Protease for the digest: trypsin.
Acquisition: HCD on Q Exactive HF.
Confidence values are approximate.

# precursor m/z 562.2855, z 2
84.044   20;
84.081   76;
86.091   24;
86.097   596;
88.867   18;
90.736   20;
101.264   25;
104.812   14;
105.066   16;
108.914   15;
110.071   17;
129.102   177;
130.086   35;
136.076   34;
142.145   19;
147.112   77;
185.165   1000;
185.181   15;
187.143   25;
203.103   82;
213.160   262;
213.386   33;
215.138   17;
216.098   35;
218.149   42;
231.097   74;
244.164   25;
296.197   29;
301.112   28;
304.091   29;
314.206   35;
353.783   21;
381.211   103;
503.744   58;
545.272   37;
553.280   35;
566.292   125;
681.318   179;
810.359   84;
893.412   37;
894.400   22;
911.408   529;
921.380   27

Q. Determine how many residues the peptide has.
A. 10 amino acid residues.

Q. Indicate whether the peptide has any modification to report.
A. The answer is no.

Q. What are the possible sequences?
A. VITEDGQYAK
How sure: 99%

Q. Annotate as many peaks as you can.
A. 147.112 -> y1; 218.149 -> y2; 381.211 -> y3; 566.292 -> y5; 681.318 -> y6; 810.359 -> y7; 911.408 -> y8; 213.160 -> b2; 314.206 -> b3; 129.102 -> y1-H2O; 130.086 -> y1-NH3; 503.744 -> y9-H2O^2; 296.197 -> b3-H2O; 185.165 -> a2; 553.280 -> prec-H2O^2; 187.143 -> internal-IT-CO; 203.103 -> internal-TE-CO; 215.138 -> internal-IT; 231.097 -> internal-TE; 301.112 -> internal-DGQ; 84.044 -> imm. E-H2O; 84.081 -> imm. K-NH3; 86.097 -> imm. L/I; 136.076 -> imm. Y

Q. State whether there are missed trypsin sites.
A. Count: 0.

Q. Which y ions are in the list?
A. y1, y2, y3, y5, y6, y7 and y8.

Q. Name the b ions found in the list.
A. b2 and b3.

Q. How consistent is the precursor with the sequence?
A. The mass error is +0.7 ppm, as the calculated m/z is 562.2851.